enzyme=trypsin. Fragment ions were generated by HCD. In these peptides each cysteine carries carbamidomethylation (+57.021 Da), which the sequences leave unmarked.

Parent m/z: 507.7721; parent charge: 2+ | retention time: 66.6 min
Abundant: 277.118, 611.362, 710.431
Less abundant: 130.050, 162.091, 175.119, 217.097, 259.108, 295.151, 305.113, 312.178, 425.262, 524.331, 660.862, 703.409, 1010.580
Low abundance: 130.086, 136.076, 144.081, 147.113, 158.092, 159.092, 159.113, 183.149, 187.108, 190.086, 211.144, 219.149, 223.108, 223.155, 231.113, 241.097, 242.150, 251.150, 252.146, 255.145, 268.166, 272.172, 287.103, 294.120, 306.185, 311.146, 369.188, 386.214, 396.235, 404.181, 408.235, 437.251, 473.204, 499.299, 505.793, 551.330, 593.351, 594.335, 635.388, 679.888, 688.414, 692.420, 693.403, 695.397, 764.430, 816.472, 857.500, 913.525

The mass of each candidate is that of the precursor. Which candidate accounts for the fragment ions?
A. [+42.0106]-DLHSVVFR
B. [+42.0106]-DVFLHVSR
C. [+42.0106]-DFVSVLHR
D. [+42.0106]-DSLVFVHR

Answer: C
Matched b and y ions: 2 for A, 5 for B, 10 for C and 3 for D.

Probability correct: 0.99
Matched peaks: 175.12 is y1 | 312.18 is y2 | 425.26 is y3 | 524.33 is y4 | 611.36 is y5 | 306.19 is y5 2+ | 710.43 is y6 | 857.50 is y7 | 305.11 is b2 | 404.18 is b3 | 158.09 is y1-NH3 | 295.15 is y2-NH3 | 408.24 is y3-NH3 | 593.35 is y5-H2O | 594.34 is y5-NH3 | 692.42 is y6-H2O | 693.40 is y6-NH3 | 287.10 is b2-H2O | 473.20 is b4-H2O | 130.05 is a1 | 277.12 is a2 | 159.11 is int. VS-CO | 187.11 is int. VS | 223.16 is int. LH-CO | 251.15 is int. LH | 437.25 is int. SVLH